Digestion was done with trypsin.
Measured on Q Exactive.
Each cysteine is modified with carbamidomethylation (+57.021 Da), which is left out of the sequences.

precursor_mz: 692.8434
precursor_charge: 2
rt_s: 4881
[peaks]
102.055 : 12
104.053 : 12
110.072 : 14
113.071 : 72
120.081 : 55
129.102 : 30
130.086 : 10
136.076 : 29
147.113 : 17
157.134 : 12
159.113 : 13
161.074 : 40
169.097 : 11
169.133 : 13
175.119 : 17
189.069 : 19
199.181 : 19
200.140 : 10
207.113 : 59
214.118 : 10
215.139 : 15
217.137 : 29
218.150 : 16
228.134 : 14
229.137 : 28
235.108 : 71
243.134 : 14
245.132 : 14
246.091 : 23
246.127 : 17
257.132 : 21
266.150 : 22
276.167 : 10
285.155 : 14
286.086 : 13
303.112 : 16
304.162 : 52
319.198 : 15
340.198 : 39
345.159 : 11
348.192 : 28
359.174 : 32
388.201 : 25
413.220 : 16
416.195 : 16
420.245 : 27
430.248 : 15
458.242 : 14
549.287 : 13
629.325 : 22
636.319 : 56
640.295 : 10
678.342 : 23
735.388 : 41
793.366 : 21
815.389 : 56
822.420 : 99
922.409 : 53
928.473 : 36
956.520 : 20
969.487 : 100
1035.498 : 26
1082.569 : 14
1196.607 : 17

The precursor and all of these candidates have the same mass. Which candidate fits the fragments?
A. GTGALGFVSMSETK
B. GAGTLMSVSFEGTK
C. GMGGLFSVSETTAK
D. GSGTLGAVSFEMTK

The answer is GMGGLFSVSETTAK, option C. Matched b and y ion counts: 1 for A, 1 for B, 15 for C and 3 for D.

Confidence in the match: firm
Labelled peaks: E immonium = 102.055; M immonium = 104.053; F immonium = 120.081; y1-H2O = 129.102; y1-NH3 = 130.086; y1 = 147.113; a2 = 161.074; b2 = 189.069; y2-H2O = 200.140; y2 = 218.150; internal GGL = 228.134; b3 = 246.091; b4 = 303.112; y3 = 319.198; internal LFS = 348.192; internal MGGL = 359.174; a5 = 388.201; b5 = 416.195; y4 = 420.245; y5 = 549.287; y6 = 636.319; y7 = 735.388; y8 = 822.420; y9 = 969.487; y10 = 1082.569; y12 = 1196.607